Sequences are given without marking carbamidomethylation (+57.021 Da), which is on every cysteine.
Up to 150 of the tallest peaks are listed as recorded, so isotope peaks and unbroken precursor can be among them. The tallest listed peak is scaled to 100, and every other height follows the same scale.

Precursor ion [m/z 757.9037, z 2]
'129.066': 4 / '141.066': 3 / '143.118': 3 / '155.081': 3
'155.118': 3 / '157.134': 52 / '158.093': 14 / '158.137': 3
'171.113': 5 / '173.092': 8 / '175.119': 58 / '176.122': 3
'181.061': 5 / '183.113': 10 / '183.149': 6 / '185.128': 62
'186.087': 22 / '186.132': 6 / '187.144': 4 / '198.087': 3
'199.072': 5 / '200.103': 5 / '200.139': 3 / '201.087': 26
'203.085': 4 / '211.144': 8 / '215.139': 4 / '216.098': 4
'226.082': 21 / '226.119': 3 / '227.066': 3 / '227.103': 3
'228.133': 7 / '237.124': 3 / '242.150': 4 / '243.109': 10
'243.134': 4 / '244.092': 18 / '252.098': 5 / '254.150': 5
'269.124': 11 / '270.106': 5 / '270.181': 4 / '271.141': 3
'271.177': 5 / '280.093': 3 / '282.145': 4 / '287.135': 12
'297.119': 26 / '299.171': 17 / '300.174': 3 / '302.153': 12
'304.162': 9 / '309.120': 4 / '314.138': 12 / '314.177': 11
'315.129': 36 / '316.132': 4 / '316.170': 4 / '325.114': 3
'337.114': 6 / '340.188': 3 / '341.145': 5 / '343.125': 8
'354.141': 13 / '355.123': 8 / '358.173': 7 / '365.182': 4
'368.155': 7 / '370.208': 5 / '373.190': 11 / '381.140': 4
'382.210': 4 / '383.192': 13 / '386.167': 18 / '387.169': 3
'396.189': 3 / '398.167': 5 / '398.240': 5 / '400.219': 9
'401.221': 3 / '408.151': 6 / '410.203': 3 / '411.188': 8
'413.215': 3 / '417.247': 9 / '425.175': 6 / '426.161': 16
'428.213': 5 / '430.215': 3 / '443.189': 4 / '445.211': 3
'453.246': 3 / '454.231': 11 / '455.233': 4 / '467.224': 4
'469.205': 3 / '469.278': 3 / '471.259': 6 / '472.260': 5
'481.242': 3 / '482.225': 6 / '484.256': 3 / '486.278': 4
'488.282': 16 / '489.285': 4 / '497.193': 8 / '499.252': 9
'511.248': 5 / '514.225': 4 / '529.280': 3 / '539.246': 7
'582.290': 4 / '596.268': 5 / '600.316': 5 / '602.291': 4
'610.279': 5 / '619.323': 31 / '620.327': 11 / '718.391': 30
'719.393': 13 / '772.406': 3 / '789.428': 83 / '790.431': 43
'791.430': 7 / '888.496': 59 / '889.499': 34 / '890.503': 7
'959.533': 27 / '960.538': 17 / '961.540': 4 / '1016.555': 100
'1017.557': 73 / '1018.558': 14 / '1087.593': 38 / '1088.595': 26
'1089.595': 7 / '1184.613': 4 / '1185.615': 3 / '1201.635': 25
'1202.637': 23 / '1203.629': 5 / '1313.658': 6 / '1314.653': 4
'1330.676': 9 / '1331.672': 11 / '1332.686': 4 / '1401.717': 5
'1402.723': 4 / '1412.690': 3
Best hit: IAENAGAVAVMALER (99%)
Precursor error: +0.4 ppm
Backbone bonds with an ion: 14 of 14
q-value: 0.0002
Protein: Pyridoxal 5'-phosphate synthase subunit PdxS (pdxS, Q73QI7)
Residues: 23-37
Residues the ladder does not order: none
Assignments:
- 175.119: y1
- 304.162: y2
- 417.247: y3
- 488.282: y4
- 619.323: y5
- 718.391: y6
- 789.428: y7
- 888.496: y8
- 959.533: y9
- 1016.555: y10
- 1087.593: y11
- 1201.635: y12
- 1330.676: y13
- 1401.717: y14
- 185.128: b2
- 428.213: b4
- 499.252: b5
- 158.093: y1-17
- 287.135: y2-17
- 400.219: y3-17
- 471.259: y4-17
- 602.291: y5-17
- 772.406: y7-17
- 1184.613: y12-17
- 1313.658: y13-17
- 410.203: b4-18
- 411.188: b4-17
- 481.242: b5-18
- 482.225: b5-17
- 539.246: b6-17
- 610.279: b7-17
- 157.134: a2
- 129.066: int. AG
- 143.118: int. AV-28
- 171.113: int. AV
- 173.092: int. AE-28
- 186.087: int. NA
- 200.103: int. AGA
- 201.087: int. AE
- 203.085: int. MA
- 215.139: int. LE-28
- 216.098: int. EN-28
- 226.082: int. EN-18
- 228.133: int. GAV
- 242.150: int. AVA
- 243.109: int. NAG
- 243.134: int. LE
- 244.092: int. EN
- 270.181: int. VAV
- 297.119: int. AEN-18
- 299.171: int. AGAV
- 302.153: int. AVM
- 315.129: int. AEN
- 316.170: int. MAL
- 373.190: int. AVMA
- 386.167: int. AENA
- 401.221: int. VAVM
- 445.211: int. MALE
- 158.137: a2 isotope
- 176.122: y1 isotope
- 186.132: b2 isotope
- 300.174: int. AGAV isotope
- 316.132: int. AEN isotope
- 387.169: int. AENA isotope
- 489.285: y4 isotope
- 620.327: y5 isotope
- 719.393: y6 isotope
- 790.431: y7 isotope
- 791.430: y7 2nd isotope
- 889.499: y8 isotope
- 890.503: y8 2nd isotope
- 960.538: y9 isotope
- 961.540: y9 2nd isotope
- 1017.557: y10 isotope
- 1018.558: y10 2nd isotope
- 1088.595: y11 isotope
- 1089.595: y11 2nd isotope
- 1185.615: y12-17 isotope
- 1202.637: y12 isotope
- 1314.653: y13-17 isotope
- 1331.672: y13 isotope
- 1332.686: y13 2nd isotope
- 1402.723: y14 isotope

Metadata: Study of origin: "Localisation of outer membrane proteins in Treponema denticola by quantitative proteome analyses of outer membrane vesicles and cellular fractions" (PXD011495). Organism of origin: Treponema denticola ATCC 35405. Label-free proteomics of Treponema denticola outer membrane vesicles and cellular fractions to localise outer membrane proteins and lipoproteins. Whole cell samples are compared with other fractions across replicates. Conditions of this sample: strain: ATCC 35405. Digest: trypsin. Data were collected on Q Exactive.